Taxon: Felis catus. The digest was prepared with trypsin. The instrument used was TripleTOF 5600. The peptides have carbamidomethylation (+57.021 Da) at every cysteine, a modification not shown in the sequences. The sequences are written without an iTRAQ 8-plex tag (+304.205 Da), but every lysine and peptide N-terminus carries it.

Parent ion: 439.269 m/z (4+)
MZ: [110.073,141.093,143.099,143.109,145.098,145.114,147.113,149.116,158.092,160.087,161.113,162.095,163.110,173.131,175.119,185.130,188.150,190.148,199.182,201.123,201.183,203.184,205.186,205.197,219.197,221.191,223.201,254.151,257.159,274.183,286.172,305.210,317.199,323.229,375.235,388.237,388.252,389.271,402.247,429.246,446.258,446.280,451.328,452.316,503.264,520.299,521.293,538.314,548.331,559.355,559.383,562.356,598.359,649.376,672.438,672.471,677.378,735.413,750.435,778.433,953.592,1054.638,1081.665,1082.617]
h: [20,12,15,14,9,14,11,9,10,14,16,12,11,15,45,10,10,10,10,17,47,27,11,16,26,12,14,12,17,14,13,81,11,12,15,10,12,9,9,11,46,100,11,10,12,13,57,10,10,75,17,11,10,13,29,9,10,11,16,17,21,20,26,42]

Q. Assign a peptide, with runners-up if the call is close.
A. {"TDKELIATVR": "99%"}

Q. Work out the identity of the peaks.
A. y1-NH3 at 158.092 | y1 at 175.119 | y2-NH3 at 257.159 | y2 at 274.183 | whole tag at 305.210 | y3 at 375.235 | y4-NH3 at 429.246 | y4 at 446.280 | b2 at 521.293 | y5 at 559.355 | b5^2+ at 598.359 | y6 at 672.438 | int DKE at 677.378 | b3 at 953.592 | a4 at 1054.638 | b4 at 1082.617

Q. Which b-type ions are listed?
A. b2, b3, b4 and b5.

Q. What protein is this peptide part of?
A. Flotillin (FLOT2, A0ABI8AMH0), residues 278 to 287.